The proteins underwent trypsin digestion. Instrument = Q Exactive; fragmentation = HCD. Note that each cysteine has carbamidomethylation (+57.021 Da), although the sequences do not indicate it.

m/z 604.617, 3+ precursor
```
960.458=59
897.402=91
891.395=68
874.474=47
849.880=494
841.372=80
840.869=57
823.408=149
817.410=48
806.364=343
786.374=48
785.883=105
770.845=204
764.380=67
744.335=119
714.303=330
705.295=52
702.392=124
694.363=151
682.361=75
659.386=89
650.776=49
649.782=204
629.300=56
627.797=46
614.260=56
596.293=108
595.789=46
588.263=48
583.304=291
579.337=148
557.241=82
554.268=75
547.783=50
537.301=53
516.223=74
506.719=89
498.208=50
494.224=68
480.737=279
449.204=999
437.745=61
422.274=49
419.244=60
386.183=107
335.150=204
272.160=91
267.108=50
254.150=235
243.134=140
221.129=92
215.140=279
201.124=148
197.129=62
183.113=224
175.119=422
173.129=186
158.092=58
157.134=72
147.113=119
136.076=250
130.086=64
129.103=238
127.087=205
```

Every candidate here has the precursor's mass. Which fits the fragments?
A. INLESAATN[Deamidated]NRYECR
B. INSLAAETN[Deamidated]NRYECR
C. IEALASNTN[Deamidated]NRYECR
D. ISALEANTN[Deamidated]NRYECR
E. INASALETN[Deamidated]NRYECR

Answer: D

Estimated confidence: very strong, 98%
What each peak is: y1 = 175.119 | y2 = 335.150 | y6 = 897.402 | y6²⁺ = 449.204 | y7²⁺ = 506.719 | y8²⁺ = 557.241 | y9²⁺ = 614.260 | y10²⁺ = 649.782 | y11²⁺ = 714.303 | y12²⁺ = 770.845 | y13²⁺ = 806.364 | y14²⁺ = 849.880 | b2 = 201.124 | b3 = 272.160 | y1-NH3 = 158.092 | y7-NH3²⁺ = 498.208 | y11-H2O²⁺ = 705.295 | y14-H2O²⁺ = 840.869 | y14-NH3²⁺ = 841.372 | b2-H2O = 183.113 | b3-H2O = 254.150 | a2 = 173.129 | int LE-CO = 215.140 | int LE = 243.134 | Y immonium = 136.076